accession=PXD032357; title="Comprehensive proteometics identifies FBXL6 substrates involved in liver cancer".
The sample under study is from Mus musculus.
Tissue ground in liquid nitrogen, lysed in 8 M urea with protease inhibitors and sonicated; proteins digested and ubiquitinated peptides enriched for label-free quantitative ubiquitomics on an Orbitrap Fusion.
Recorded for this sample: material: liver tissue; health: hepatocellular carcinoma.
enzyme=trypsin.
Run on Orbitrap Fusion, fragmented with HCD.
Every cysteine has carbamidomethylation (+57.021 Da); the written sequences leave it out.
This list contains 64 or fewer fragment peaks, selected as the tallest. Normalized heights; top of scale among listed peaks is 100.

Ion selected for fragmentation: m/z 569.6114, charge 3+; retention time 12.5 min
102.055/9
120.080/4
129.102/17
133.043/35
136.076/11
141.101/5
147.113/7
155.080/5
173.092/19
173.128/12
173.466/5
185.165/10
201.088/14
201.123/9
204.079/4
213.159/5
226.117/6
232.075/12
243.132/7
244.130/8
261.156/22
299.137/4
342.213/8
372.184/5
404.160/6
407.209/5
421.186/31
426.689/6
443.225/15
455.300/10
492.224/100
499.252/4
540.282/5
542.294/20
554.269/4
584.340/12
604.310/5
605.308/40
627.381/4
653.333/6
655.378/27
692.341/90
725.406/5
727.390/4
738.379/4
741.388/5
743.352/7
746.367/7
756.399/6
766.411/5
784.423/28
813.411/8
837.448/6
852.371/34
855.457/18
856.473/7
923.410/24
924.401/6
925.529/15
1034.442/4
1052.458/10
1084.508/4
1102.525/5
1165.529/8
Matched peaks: 147.113 y1 +K; 261.156 y2 +N; 421.186 y3 +C; 492.224 y4 +A; 605.308 y5 +I; 692.341 y6 +S; 852.371 y7 +C; 426.689 y7^2; 923.410 y8 +A; 1052.458 y9 +E; 1165.529 y10 +L; 201.088 b2 +AE; 443.225 b3 +K[GG]; 542.294 b4 +V; 655.378 b5 +L; 784.423 b6 +E; 855.457 b7 +A; 1102.525 b9 +CS; 129.102 y1-18; 244.130 y2-17; 404.160 y3-17; 1034.442 y9-18; 766.411 b6-18; 837.448 b7-18; 1084.508 b9-18; 173.092 a2; 627.381 a5; 173.128 internal-SI-28; 185.165 internal-VL-28; 201.123 internal-SI; 204.079 internal-AC-28; 213.159 internal-VL; 232.075 internal-AC; 243.132 internal-LE; 342.213 internal-K[GG]V; 455.300 internal-K[GG]VL; 584.340 internal-EK[GG]VL; 102.055 immonium E; 133.043 immonium C(cam)
Possible identities: {"AEK[GG]VLEACSIACNK": 0.99}
Modified residues: a diglycine remnant of ubiquitin on K3; Molecular formula: C69H119N21O25S2; Monoisotopic mass: 1705.8127 Da; Mass error: -0.2 ppm; Backbone bonds with an ion: 12 of 13; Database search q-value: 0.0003; From protein: Serine hydroxymethyltransferase, cytosolic (Shmt1, P50431); Species: Mus musculus; Order taken from the database: A1-E2